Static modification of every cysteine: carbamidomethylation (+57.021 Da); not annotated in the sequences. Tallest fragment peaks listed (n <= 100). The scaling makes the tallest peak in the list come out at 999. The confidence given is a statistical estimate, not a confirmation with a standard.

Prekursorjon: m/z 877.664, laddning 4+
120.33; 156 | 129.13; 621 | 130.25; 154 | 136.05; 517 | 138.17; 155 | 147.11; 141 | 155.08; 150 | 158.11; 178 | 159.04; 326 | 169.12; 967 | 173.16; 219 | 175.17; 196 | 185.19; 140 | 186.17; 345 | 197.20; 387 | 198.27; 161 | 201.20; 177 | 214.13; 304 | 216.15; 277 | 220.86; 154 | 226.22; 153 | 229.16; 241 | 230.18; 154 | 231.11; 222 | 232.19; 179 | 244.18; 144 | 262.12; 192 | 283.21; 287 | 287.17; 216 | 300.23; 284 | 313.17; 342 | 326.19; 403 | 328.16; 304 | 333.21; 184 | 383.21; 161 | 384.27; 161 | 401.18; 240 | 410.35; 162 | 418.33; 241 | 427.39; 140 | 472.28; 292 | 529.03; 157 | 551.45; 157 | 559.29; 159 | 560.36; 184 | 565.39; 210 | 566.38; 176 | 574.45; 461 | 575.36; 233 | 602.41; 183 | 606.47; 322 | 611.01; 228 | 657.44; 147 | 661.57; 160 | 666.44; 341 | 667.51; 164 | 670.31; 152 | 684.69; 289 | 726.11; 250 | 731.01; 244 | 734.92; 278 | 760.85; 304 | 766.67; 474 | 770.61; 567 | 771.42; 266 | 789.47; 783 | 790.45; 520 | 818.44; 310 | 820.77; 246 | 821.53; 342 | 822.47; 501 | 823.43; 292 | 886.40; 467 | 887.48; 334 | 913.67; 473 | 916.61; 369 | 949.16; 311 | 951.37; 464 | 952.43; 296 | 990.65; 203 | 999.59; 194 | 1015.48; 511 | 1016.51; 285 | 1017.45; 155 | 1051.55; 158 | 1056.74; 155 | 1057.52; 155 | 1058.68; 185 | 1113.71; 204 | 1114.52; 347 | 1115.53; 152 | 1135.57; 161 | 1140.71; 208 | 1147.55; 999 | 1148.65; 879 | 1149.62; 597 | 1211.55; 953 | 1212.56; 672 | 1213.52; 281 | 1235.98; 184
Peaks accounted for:
immonium Y	136.05
a2 or y1-NH3	158.11
immonium W	159.04
b2-NH3	169.12
y1	175.17
b2	186.17
y2-H2O	214.13
b5^2+	216.15
y2	232.19
y4^2+	283.21
b4-H2O	326.19
y3-NH3	401.18
y3	418.33
y4	565.39
y10^2+	606.47
b11^2+	611.01
y5	666.44
y5 isotope	667.51
b13^2+	734.92
b22^3+	766.67
b14^2+	770.61
y7	886.40
y7 isotope	887.48
b17^2+	913.67
b18^2+	949.16
b19-H2O^2+	990.65
b19^2+	999.59
y8	1015.48
y8 isotope	1016.51
b20^2+	1056.74
b10	1057.52
b21^2+	1113.71
y9	1114.52
y9 isotope	1115.53
y10	1211.55
y10 isotope	1212.56
Rank 1: KGSASNNREIYFTATGQATNNAPVEGYTM[Oxidation]WGR
How sure: almost certain
Mods: oxidation on M29
Share of listed intensity explained: 42%
Backbone bonds with an ion: 20 of 31
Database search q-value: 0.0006
Observed mass: 3506.627 Da

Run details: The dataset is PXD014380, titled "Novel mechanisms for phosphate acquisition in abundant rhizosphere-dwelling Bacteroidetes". Sample source (organism): Flavobacterium sp. 316. The sample: strain: DSM2064 (UW101); treatment: phosphate deplete; dose: 50 µM KH2PO4; medium: Minimal A medium with glucose. Proteolytic enzyme: trypsin. MS instrument: Orbitrap Fusion ETD. The fragment scans are low resolution (about ±0.5 m/z).